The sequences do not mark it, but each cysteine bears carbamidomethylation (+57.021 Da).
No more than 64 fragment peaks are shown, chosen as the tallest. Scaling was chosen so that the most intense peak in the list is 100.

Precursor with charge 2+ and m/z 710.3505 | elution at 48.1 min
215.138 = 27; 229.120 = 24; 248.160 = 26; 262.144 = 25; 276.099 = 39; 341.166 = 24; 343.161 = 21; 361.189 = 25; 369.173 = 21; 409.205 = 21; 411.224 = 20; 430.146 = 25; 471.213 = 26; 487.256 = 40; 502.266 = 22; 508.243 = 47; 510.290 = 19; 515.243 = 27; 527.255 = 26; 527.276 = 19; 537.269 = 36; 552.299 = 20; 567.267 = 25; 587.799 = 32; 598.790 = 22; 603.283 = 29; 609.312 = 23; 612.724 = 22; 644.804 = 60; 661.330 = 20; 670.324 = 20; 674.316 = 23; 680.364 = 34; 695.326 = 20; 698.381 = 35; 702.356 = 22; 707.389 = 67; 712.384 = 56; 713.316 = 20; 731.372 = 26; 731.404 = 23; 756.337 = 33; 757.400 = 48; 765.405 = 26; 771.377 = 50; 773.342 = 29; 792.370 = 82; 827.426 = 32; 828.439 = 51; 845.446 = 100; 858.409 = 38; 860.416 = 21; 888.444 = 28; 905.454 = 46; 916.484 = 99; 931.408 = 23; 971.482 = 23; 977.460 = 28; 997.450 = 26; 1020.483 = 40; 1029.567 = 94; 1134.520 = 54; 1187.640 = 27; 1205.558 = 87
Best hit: LTANDLFHEMTK
Certainty: 99%
Monoisotopic mass: 1418.6864 Da
Share of listed intensity explained: 26%
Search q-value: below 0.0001
Annotated peaks:
y2	248.160
y4	508.243
y6	792.370
y7	905.454
y8	1020.483
y9	1134.520
y10	1205.558
y10++	603.283
b2	215.138
b5	515.243
y3-H2O	361.189
y11-H2O++	644.804
internal NDL	343.161

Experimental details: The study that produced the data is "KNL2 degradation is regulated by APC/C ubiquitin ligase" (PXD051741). The sample was taken from Arabidopsis thaliana. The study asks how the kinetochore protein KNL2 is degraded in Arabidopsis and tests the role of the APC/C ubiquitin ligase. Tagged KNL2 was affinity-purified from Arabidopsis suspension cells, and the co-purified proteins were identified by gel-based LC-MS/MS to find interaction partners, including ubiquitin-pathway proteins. The sample: extract: IgG bead affinity purification, in-gel tryptic digest. The sample was digested using trypsin. Instrument used: maXis.